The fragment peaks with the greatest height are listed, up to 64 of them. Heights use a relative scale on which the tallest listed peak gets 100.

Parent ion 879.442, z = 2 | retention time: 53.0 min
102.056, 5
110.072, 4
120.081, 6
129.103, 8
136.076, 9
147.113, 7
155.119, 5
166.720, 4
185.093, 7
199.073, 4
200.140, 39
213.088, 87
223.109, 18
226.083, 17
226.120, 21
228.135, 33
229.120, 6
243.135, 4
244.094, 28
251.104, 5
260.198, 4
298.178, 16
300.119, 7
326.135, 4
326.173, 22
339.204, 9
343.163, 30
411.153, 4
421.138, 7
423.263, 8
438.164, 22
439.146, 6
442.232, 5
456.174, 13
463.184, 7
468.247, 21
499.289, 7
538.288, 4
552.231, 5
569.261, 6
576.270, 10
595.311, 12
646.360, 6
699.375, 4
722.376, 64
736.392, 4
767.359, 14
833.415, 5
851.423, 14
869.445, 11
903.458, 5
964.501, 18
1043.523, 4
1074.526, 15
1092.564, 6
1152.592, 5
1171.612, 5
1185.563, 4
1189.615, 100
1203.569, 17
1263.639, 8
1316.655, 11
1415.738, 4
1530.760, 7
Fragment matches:
1189.62 → y10
213.09 → N(deam)P internal
722.38 → y6
244.09 → b2
326.17 → PDI internal
438.16 → b4-H2O
226.12 → PQ internal
468.25 → PQLE internal
964.50 → y8
1203.57 → b11-NH3
226.08 → b2-H2O
851.42 → y7
456.17 → b4
595.31 → y10^2+
576.27 → PSDYL internal
136.08 → Y immonium
339.20 → IPQ internal
129.10 → y1-H2O
423.26 → y3
463.18 → PSDY internal
300.12 → PSD internal
147.11 → y1
185.09 → PS internal
439.15 → b4-NH3
229.12 → DI internal
1092.56 → y9
569.26 → b5
833.42 → y7-H2O
552.23 → b5-NH3
102.06 → E immonium
1171.61 → y10-H2O
243.14 → LE internal
538.29 → y4
260.20 → y2
Peptide call: QN(deam)PDIPQLEPSDYLK
Conf.: 0.75
Other contenders: Q(deam)NPDIPQLEPSDYLK [0.20]
The fragments leave the site open.
Protein match: Peroxisomal bifunctional enzyme (EHHADH, Q08426) | Precursor neutral mass: 1756.869 Da

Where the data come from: The specimen is from Homo sapiens. Sample conditions: clinical group: histologically normal; time: adult; material: liver; extract: basic reversed-phase peptide fractionation; method: basic reversed-phase fractionation, LTQ Orbitrap Velos; fraction: 03. Proteins were cut into peptides with trypsin. Note that fragmentation was by HCD.